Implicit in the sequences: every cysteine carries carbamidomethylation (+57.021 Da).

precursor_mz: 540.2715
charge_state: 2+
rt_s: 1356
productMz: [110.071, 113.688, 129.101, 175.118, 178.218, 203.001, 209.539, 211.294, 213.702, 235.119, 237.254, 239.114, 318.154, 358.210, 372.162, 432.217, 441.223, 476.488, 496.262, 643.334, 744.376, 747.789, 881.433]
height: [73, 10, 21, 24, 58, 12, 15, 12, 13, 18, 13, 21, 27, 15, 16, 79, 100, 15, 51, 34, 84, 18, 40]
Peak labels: 110.071 -> immonium H; 175.118 -> y1; 235.119 -> int PH; 239.114 -> int HT; 318.154 -> b3-H2O; 432.217 -> y7-H2O 2+; 441.223 -> y7 2+; 496.262 -> y4; 643.334 -> y5; 744.376 -> y6; 881.433 -> y7
Peptide: TPHTFPHSR
Probability: 0.99
Modified residues: none | Formula: C48H70N16O13 | Mass error: -2.2 ppm | Intensity explained: 72% | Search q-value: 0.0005 | Source protein: Pericentriolar material 1 protein (PCM1, Q15154) | Protein's organism: Homo sapiens

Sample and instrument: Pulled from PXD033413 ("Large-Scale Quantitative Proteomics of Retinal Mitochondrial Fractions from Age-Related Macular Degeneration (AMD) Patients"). The sample originates from Homo sapiens. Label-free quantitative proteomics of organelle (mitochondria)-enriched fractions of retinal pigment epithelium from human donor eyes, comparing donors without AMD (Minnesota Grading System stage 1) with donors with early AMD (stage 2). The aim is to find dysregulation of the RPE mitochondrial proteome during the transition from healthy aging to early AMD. Sample details: material: retinal pigment epithelium, organelle-enriched fraction; clinical group: early AMD (Minnesota Grading System stage 2). Protease: trypsin. What were the spectra measured on? Orbitrap Fusion Lumos.